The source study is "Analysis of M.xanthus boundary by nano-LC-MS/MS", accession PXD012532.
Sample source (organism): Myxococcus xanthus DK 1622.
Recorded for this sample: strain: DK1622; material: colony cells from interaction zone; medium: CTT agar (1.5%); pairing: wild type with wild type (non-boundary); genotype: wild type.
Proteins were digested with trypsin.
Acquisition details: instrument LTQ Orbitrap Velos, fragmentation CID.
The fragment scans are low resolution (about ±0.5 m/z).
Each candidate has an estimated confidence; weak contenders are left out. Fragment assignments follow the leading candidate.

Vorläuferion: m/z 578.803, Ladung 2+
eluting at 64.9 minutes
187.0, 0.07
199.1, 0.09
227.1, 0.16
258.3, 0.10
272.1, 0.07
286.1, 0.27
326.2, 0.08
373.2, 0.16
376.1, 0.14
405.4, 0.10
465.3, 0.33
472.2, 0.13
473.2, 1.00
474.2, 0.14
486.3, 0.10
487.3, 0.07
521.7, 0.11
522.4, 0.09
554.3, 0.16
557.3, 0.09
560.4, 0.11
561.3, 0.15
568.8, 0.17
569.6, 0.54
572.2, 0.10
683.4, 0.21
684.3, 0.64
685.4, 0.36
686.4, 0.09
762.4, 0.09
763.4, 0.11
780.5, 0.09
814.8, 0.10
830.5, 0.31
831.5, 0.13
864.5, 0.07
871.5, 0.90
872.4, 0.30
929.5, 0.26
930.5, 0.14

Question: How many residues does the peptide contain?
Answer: 10 residues in total.

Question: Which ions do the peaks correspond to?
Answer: 376.1 [y3], 473.2 [y4], 572.2 [y5], 685.4 [y6], 871.5 [y8], 286.1 [b2], 472.2 [b4], 684.3 [b6], 554.3 [y5-H2O], 763.4 [b7-H2O], 258.3 [a2], 557.3 [a5], 569.6 [precursor-H2O++], 474.2 [y4 13C], 686.4 [y6 13C], 872.4 [y8 13C]

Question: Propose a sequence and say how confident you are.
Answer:
#1 VWGELVPNDK, probability 99%

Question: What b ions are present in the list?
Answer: b2, b4 and b6.

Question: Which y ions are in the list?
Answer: y3, y4, y5, y6 and y8.

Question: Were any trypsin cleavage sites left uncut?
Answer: Missed cleavages: none.